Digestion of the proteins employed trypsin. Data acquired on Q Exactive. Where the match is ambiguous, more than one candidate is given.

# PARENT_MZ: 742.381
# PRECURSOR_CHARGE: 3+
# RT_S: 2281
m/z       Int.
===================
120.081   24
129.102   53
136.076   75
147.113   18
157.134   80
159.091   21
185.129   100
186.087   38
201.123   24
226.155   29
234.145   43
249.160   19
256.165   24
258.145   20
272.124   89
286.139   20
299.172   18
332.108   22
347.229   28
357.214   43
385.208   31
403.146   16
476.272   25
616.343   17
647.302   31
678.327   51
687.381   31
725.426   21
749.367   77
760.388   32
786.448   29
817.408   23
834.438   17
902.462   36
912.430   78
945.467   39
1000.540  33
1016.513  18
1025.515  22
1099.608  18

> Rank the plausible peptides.
ALAPKYEELGQLYASDELSK
Match probability: 0.99

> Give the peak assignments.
{"y1": 147.113, "y2": 234.145, "y3": 347.229, "y4": 476.272, "y6": 678.327, "y7": 749.367, "y8": 912.430, "y9": 1025.515, "b2": 185.129, "b3": 256.165, "b8": 902.462, "y1-H2O": 129.102, "a2": 157.134, "int(GQ)": 186.087, "int(LS)": 201.123, "int(PK)": 226.155, "int(LGQ)": 299.172, "int(SDE)": 332.108, "int(ASDE)": 403.146, "int(PKYEE)": 647.302, "int(PKYEEL)": 760.388, "Y immonium": 136.076}
Further peaks fit a co-eluting peptide: VGDIVDVVANGAVQK, charge 2, m/z 742.41; its peaks: b3 272.124, b4 385.208, y6 616.343, y7 687.381, y8 786.448, y10 1000.540, y11 1099.608